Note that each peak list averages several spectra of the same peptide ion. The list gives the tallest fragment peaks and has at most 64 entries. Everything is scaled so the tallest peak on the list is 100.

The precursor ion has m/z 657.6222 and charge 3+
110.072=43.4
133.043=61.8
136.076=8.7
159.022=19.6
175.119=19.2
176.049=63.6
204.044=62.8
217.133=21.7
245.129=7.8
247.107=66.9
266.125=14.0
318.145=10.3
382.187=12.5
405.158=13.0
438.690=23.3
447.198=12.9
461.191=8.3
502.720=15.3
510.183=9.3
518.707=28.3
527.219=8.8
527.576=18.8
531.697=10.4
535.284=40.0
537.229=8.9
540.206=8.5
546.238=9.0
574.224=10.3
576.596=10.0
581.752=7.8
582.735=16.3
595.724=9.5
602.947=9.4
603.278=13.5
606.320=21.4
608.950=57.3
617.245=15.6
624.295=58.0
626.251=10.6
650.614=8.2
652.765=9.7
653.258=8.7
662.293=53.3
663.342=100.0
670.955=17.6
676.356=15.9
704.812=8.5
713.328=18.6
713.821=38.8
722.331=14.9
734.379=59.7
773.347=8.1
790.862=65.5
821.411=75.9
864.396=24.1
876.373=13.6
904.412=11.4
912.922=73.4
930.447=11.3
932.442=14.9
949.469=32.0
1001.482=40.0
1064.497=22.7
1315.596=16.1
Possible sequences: {"[Carbamyl]-CPFHQGGHDQSAGAGTTTR": "almost certain"}
Mods: carbamylation on the N-terminus; Elemental formula: C79H119N29O29S; Monoisotopic mass: 1969.8449 Da; Cleavages seen: 13 of 18; Protein match: Catalase-peroxidase (katG, P13029); Protein positions: 16-34; Order not shown by the fragments: G6-H8, G15-T18
Assigned peaks:
ion	m/z
y1	175.12
y5	535.28
y6	606.32
y7	663.34
y8	734.38
y9	821.41
y10	949.47
y11	1064.50
y14	1315.60
y15^2	722.33
y16^2	790.86
y16^3	527.58
y17^2	864.40
y17^3	576.60
y18^2	912.92
y18^3	608.95
y10-NH3	932.44
y15-H2O^2	713.33
y15-NH3^2	713.82
y18-NH3^2	904.41
PF-CO internal	217.13
PF internal	245.13
HQ internal	266.13
PFH internal	382.19
PFHQGG internal	624.30
immonium H	110.07

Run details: The sample under study is from Escherichia coli. Peptides were fragmented with HCD.